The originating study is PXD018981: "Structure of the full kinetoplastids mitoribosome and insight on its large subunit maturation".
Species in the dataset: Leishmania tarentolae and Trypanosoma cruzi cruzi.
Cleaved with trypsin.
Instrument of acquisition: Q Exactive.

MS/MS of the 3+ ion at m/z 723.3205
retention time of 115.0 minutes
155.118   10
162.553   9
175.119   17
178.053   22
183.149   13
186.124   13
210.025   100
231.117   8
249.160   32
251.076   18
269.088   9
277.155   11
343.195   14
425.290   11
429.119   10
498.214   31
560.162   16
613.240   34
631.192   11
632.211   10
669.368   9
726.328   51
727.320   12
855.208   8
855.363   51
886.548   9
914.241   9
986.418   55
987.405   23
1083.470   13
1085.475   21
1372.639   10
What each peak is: y(1) at 175.119, y(3) at 498.214, y(4) at 613.240, y(5) at 726.328, y(6) at 855.363, y(8) at 1085.475, b(2) at 269.088, b(3) at 429.119, b(4) at 560.162, b(5) at 631.192, b(10) at 1083.470, b(2)-H2O at 251.076, GK internal at 186.124, VM internal at 231.117
ID: DH(ox)C(cam)MAGKGPIVMELDC(cam)YR
Assignment confidence: fair
Not ruled out: DHC(cam)M(ox)AGKGPIVMELDC(cam)YR (speculative)
Organism: Leishmania tarentolae
Measured neutral mass: 2166.940 Da